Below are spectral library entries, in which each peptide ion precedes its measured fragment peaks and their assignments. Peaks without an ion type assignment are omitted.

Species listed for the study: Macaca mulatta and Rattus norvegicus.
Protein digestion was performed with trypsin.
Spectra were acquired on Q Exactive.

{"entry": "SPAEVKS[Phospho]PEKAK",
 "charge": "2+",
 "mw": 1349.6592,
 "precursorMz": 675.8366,
 "mass": [129.102, 130.086, 147.113, 157.097, 169.097, 185.092, 200.139, 201.086, 218.149, 227.102, 238.118, 256.128, 298.139, 346.244, 355.196, 357.175, 367.160, 385.171, 397.206, 426.235, 456.246, 466.228, 484.239, 534.805, 553.795, 572.339, 583.333, 612.335, 626.847, 632.316, 641.360, 666.827, 681.353, 739.338, 769.458, 867.429, 966.502, 997.568, 1005.424, 1035.539, 1068.609, 1095.540, 1166.586],
 "relInt": [570, 116, 187, 293, 68, 313, 114, 53, 377, 45, 252, 250, 77, 181, 61, 72, 53, 498, 29, 51, 106, 69, 299, 109, 106, 391, 115, 190, 999, 72, 336, 107, 170, 115, 239, 98, 123, 147, 30, 51, 129, 28, 99],
 "annotation": ["y1-H2O", "y1-NH3", "y1", "a2", "int PA", "b2", "y2-H2O", "int AE", "y2", "int PE", "b3-H2O", "b3", "int PAE", "y3", "int PEK", "a4", "b4-H2O", "b4", "int PAEV", "int PEKA", "a5", "b5-H2O", "b5", "y10-H3PO4 2+", "b11-H3PO4 2+", "y5", "y11-H3PO4 2+", "b6", "precursor-H3PO4 2+", "y11 2+", "y6-H3PO4", "precursor-H2O 2+", "b7-H3PO4", "y6", "y7-H3PO4", "y7", "y8", "y9-H3PO4", "b9", "b10-H3PO4", "y10-H3PO4", "y9", "y10"]}
ID confidence: 0.99